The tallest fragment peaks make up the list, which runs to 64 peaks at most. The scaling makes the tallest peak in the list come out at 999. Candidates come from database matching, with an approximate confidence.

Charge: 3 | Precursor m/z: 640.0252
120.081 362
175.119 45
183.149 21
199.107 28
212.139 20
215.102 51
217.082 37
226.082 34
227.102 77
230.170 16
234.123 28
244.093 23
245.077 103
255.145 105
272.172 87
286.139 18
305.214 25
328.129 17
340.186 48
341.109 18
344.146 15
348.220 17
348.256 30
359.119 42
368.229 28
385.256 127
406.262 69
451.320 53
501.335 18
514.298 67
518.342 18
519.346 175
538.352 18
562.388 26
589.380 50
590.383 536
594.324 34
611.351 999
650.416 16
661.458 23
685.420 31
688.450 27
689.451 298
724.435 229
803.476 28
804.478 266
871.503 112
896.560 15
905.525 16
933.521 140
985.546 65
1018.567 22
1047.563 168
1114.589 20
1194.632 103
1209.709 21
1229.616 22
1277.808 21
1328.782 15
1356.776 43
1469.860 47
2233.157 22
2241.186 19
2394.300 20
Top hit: [TMTpro]-TLAVDENFLPELPR (almost certain)
PTMs: a TMTpro tag on the N-terminus | Monoisotopic mass: 1917.0532 Da | Matched intensity: 88% | Bond coverage: 13 of 13 | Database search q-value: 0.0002
Matched peaks:
mz,ion
175.12,y1
272.17,y2
385.26,y3
514.30,y4
611.35,y5
724.44,y6
871.50,y7
985.55,y8
1114.59,y9
1229.62,y10
406.26,b1
519.35,b2
590.38,b3
689.45,b4
804.48,b5
933.52,b6
1047.56,b7
1194.63,b8
255.15,y2-NH3
368.23,y3-NH3
594.32,y5-NH3
501.34,b2-H2O
562.39,a3
661.46,a4
905.53,a6
199.11,internal PE-CO
215.10,internal VD
217.08,internal DE-CO
226.08,internal EN-H2O
227.10,internal PE
244.09,internal EN
245.08,internal DE
286.14,internal AVD
340.19,internal LPE
341.11,internal DEN-H2O
344.15,internal VDE
359.12,internal DEN
120.08,imm F
305.21,intact tag

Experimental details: Sample origin: Rattus norvegicus. Experimental condition: material: hippocampus; time: aged (70 weeks old at start); tmt mix: ethanol gavage and water gavage rats; fraction: 24. Digestion of the proteins employed trypsin. MS instrument: Q Exactive HF.